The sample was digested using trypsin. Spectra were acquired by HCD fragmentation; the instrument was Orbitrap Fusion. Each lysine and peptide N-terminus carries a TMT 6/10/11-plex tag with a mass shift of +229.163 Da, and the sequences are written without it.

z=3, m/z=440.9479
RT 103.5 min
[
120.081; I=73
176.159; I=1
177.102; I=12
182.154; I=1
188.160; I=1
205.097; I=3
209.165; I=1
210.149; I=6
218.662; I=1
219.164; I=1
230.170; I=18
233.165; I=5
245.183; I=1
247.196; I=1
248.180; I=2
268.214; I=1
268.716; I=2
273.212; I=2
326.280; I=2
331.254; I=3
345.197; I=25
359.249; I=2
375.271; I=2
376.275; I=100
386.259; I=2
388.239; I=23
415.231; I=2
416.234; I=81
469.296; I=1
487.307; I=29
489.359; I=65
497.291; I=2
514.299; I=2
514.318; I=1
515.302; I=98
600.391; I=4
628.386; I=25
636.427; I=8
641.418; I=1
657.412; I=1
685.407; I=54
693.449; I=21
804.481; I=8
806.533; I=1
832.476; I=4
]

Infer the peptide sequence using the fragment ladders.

Precursor (3+) at m/z 440.9479: neutral mass 1319.822 Da.

Here is the y series, read from the C-terminus and starting from water plus a proton (19.018):
y1 376.275: +357.257 = K(+229.16)
y2 489.359: +113.084 = L/I
y3 636.427: +147.068 = F
y4 693.449: +57.022 = G
y5 806.533: +113.084 = L/I
MH+ - last y ion: 514.30 = tentatively E + R, or V + W, after taking off the terminal +229.16, order unknown

In the b series, reading runs from the N-terminus and begins at a proton (1.007):
b1 345.197: +344.190 = D with the terminal +229.16
b2 416.234: +71.037 = A
b3 515.302: +99.068 = V
b4 628.386: +113.084 = L/I
b5 685.407: +57.021 = G
b6 832.476: +147.069 = F
Last b ion to whole peptide (MH+, less water): 470.34 = tentatively K(+229.16) + L/I, order unknown

Assigned peptide DAVLGFLK, theoretical mass 1319.822 Da. The mass differences alone cannot distinguish L from I.

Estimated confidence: 99%
Assigned peaks: 120.081 = immonium F; 177.102 = internal GF-CO; 205.097 = internal GF; 230.170 = tag ion; 245.183 = y_2++; 345.197 = b_1; 359.249 = y_1-NH3; 376.275 = y_1; 388.239 = a_2; 416.234 = b_2; 487.307 = a_3; 489.359 = y_2; 497.291 = b_3-H2O; 515.302 = b_3; 600.391 = a_4; 628.386 = b_4; 636.427 = y_3; 657.412 = a_5; 685.407 = b_5; 693.449 = y_4; 804.481 = a_6; 806.533 = y_5; 832.476 = b_6